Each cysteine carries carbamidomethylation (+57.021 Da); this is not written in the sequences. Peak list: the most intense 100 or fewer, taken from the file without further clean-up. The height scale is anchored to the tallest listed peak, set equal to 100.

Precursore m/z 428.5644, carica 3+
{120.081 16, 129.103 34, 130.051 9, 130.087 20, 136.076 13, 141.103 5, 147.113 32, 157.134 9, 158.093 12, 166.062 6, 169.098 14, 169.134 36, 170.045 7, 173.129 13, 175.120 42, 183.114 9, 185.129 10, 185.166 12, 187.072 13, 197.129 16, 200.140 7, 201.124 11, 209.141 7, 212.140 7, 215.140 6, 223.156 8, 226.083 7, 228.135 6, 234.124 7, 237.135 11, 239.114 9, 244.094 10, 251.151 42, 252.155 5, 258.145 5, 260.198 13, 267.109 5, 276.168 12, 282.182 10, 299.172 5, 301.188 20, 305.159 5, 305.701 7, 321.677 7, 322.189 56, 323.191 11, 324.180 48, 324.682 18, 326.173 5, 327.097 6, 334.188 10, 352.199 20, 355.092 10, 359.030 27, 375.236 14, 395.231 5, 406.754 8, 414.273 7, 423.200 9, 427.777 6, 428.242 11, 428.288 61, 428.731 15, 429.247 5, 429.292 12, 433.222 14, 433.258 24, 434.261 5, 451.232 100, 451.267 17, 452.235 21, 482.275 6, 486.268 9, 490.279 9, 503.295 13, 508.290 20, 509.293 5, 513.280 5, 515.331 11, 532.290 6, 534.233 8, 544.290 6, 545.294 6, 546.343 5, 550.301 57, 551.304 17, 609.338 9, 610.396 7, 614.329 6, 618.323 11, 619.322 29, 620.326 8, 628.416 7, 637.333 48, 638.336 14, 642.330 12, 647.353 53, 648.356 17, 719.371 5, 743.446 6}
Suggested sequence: LHTVGEPVEFR (secure, 99%)
Elemental formula: C58H90N16O17; Calculated monoisotopic mass: 1282.6670 Da; Precursor error: +3.4 ppm; Share of listed intensity explained: 58%; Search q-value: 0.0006; Protein match: Immunoglobulin superfamily member 3 (IGSF3, O75054); Protein positions: 291-301; Protein's organism: Homo sapiens; Measured neutral mass: 1282.671 Da; Order not shown by the fragments: L1-H2
Annotation: 175.12 is y_1 +R | 322.19 is y_2 +F | 451.23 is y_3 +E | 550.30 is y_4 +V | 647.35 is y_5 +P | 324.18 is y_5^2 | 251.15 is b_2 +LH | 352.20 is b_3 +T | 451.27 is b_4 +V | 508.29 is b_5 +G | 637.33 is b_6 +E | 158.09 is y_1-NH3 | 305.16 is y_2-NH3 | 433.22 is y_3-H2O | 532.29 is y_4-H2O | 334.19 is b_3-H2O | 433.26 is b_4-H2O | 490.28 is b_5-H2O | 619.32 is b_6-H2O | 223.16 is a_2 | 609.34 is a_6 | 169.13 is internal PV-CO | 173.13 is internal TV-CO | 183.11 is internal TV-H2O | 187.07 is internal GE | 197.13 is internal PV | 201.12 is internal TV | 239.11 is internal HT | 258.15 is internal TVG | 326.17 is internal EPV | 120.08 is F immonium | 252.16 is b_2 13C | 323.19 is y_2 13C | 324.68 is y_5^2 13C | 434.26 is b_4-H2O 13C | 452.24 is y_3 13C | 509.29 is b_5 13C | 551.30 is y_4 13C | 620.33 is b_6-H2O 13C | 638.34 is b_6 13C | 648.36 is y_5 13C

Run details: The sample was prepared from Homo sapiens. Conditions of this sample: strain: A375 melanoma cell line; material: cells; extract: streptavidin enrichment of biotinylated proteins. Proteins were digested with trypsin. Acquired on Q Exactive with HCD.